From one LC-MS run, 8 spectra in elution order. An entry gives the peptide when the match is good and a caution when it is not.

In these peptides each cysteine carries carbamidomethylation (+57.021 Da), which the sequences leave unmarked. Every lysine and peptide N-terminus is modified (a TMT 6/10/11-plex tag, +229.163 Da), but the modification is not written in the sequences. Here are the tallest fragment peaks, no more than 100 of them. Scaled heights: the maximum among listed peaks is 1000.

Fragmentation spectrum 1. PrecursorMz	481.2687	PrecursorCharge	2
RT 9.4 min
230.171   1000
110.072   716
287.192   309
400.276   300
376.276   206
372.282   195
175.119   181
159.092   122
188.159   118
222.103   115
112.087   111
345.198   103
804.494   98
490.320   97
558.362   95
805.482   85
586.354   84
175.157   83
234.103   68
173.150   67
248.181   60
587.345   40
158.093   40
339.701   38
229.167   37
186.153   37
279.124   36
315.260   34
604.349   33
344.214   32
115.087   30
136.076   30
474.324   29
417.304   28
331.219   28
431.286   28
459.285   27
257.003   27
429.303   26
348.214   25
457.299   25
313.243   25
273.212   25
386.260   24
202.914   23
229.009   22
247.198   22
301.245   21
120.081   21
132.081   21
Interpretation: none found
Neutral mass: 960.523 Da

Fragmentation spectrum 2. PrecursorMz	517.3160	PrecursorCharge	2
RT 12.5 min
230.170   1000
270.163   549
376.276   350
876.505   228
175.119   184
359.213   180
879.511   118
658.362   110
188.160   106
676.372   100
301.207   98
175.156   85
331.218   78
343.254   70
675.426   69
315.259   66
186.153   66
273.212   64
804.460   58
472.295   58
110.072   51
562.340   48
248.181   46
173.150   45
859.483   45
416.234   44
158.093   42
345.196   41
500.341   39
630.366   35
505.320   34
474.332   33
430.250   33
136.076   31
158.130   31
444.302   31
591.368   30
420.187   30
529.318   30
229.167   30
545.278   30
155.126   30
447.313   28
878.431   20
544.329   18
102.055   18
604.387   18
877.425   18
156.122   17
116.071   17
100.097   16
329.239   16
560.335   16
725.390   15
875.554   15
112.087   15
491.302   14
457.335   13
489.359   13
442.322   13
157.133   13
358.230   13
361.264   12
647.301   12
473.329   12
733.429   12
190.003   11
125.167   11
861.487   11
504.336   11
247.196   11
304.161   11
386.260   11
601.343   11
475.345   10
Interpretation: no peptide assigned
Neutral mass: 1032.617 Da

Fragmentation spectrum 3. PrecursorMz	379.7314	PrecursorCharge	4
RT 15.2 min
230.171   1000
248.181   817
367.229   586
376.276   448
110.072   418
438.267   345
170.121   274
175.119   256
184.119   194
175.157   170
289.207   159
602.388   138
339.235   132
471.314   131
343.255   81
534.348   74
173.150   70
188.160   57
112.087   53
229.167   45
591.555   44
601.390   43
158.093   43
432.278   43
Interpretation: no confident match
Neutral mass: 1514.896 Da

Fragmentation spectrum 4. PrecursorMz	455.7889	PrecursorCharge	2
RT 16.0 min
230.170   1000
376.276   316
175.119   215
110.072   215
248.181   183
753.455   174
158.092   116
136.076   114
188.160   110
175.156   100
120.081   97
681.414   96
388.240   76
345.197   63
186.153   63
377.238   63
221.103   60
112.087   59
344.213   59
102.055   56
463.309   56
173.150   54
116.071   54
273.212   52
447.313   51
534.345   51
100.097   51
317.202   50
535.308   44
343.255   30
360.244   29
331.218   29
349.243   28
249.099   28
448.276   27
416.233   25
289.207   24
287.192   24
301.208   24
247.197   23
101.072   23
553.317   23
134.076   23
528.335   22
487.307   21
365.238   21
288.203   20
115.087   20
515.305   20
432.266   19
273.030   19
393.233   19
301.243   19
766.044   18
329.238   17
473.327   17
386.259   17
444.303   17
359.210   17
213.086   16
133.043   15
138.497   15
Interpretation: none found
Neutral mass: 909.563 Da

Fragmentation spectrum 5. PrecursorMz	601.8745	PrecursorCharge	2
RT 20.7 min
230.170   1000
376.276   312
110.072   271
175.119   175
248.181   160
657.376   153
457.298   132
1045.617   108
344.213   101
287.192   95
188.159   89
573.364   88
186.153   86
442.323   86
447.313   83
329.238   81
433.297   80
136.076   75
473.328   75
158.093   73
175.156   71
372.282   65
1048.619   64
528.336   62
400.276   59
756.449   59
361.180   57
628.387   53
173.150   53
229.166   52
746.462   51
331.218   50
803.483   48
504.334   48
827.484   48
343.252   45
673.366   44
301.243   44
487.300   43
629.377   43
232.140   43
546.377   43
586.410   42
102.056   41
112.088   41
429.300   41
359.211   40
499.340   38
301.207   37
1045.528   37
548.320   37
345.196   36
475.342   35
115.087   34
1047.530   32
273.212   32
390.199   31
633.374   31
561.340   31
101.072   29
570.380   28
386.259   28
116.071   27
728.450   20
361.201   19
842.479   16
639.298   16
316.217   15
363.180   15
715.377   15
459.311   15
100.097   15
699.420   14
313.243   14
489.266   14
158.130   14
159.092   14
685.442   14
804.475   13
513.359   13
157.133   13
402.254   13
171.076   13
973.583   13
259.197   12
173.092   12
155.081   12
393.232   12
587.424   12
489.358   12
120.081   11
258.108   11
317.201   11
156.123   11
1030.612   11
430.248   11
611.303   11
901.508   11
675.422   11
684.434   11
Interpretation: GLGAEVAK 95%
Backbone bonds with an ion: 7 of 7
Protein match: SUMO-activating enzyme subunit 1 (sae1, Q6IQS6)
Neutral mass: 1201.734 Da
Residues the ladder does not order: none
Annotated peaks:
  376.276 y1 +K
  447.313 y2 +A
  546.377 y3 +V
  675.422 y4 +E
  746.462 y5 +A
  803.483 y6 +G
  287.192 b1 +G
  400.276 b2 +L
  457.298 b3 +G
  528.336 b4 +A
  657.376 b5 +E
  756.449 b6 +V
  827.484 b7 +A
  728.450 y5-H2O
  259.197 a1
  372.282 a2
  429.300 a3
  258.108 internal-GAE
  102.056 Imm-E
  230.170 cleaved tag

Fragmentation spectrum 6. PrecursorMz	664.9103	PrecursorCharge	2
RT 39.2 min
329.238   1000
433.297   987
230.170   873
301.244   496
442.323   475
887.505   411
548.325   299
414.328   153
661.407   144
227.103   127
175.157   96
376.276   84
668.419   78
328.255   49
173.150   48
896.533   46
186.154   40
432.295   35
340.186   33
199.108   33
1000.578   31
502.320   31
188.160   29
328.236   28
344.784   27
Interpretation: not identified
Neutral mass: 1327.806 Da

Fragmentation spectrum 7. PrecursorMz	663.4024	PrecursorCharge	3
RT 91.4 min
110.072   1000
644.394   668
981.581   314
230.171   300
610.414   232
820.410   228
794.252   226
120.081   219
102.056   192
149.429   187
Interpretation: AVPLLEELHLPGNK 60%
Neutral mass: 1987.185 Da
Annotated peaks:
  644.394 y4
  610.414 b4
  981.581 b7 +LEE
  102.056 Imm-E
  110.072 Imm-H
  230.171 cleaved tag

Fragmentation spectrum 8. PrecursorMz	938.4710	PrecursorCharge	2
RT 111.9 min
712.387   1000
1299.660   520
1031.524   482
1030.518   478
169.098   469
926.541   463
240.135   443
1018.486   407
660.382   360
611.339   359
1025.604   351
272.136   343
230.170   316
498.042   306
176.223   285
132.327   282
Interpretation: unidentified
Neutral mass: 1874.927 Da

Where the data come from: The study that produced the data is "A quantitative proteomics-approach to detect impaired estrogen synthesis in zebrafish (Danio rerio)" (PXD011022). Sample source (organism): Danio rerio. Experimental condition: material: testis; time: 21 days exposure. Proteins were subjected to digestion with trypsin. Spectra from Q Exactive.